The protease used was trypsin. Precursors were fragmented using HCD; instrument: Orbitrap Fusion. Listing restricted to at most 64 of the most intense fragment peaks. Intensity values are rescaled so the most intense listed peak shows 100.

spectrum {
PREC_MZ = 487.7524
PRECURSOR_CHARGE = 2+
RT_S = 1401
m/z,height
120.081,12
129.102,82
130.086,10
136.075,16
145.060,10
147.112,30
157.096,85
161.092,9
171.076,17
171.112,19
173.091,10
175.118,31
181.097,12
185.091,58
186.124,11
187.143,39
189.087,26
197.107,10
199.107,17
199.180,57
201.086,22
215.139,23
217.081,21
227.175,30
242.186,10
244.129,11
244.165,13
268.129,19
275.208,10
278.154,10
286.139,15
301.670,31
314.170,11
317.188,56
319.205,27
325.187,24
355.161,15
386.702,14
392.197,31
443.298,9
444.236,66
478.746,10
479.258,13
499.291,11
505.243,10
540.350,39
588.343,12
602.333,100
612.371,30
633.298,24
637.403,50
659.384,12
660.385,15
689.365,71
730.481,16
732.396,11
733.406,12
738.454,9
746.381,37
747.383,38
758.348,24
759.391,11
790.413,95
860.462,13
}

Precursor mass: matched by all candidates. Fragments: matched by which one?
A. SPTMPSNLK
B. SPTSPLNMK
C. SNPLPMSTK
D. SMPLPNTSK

The answer is B, SPTSPLNMK. b and y ions matched: 6 for A, 10 for B, 2 for C and 3 for D.

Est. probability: 99%
Peak annotations: y1-H2O = 129.102, y1-NH3 = 130.086, y1 = 147.112, a2 = 157.096, b2 = 185.091, b3-H2O = 268.129, y2 = 278.154, b3 = 286.139, y5++ = 301.670, PLN internal = 325.187, b4-H2O = 355.161, y7-H2O++ = 386.702, y3 = 392.197, y8++ = 444.236, p-H2O++ = 478.746, y5 = 602.333, y6 = 689.365, y7 = 790.413
Likely also present: GKLEAIITPPPAKK, charge 3, m/z 488.30; its peaks: b2 = 186.124, y2 = 275.208, y4 = 443.298, b5 = 499.291, y5 = 540.350, b6 = 612.371, y6 = 637.403, y7 = 738.454